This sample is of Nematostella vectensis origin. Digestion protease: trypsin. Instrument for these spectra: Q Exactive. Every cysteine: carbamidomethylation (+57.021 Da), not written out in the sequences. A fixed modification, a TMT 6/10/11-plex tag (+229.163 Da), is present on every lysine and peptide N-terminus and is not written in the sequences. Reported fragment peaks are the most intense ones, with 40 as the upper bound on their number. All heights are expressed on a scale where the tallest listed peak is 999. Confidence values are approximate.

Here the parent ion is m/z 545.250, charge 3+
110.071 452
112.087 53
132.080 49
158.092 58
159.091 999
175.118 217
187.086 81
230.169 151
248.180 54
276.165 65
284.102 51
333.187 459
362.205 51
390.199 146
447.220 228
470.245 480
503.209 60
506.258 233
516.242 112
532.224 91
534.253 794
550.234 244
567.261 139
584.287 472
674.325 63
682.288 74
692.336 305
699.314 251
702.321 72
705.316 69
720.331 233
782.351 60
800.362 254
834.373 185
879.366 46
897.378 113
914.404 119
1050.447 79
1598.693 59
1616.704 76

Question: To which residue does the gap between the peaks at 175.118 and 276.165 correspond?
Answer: Subtraction gives 101.047, which matches the residue mass of threonine (T) (101.048).

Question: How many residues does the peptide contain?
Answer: 12 residues in total.

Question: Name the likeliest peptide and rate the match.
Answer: CGSWNTDNHGTR [0.99]

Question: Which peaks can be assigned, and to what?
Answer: immonium W = 159.091, b3 = 534.253, y4 = 470.245, y5 = 584.287, y3 = 333.187, immonium H = 110.071, a4 = 692.336, y7 = 800.362, y6 = 699.314, b4 = 720.331, a3 = 506.258, b2 = 447.220, y1 = 175.118, b5 = 834.373, whole tag = 230.169, b1 = 390.199, y5-NH3 = 567.261, y8 = 914.404, y8-NH3 = 897.378, b3-H2O = 516.242, b7 = 1050.447, y6-NH3 = 682.288, b4-H2O = 702.321, y2 = 276.165, y7-H2O = 782.351, y1-NH3 = 158.092, immonium R-NH3 = 112.087, a1 = 362.205

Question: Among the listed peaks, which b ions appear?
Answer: b1, b2, b3, b4, b5 and b7.

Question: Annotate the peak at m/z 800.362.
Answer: The peak at m/z 800.362 is the ion y7, which here means the last 7 residues (TDNHGTR), charge 1+.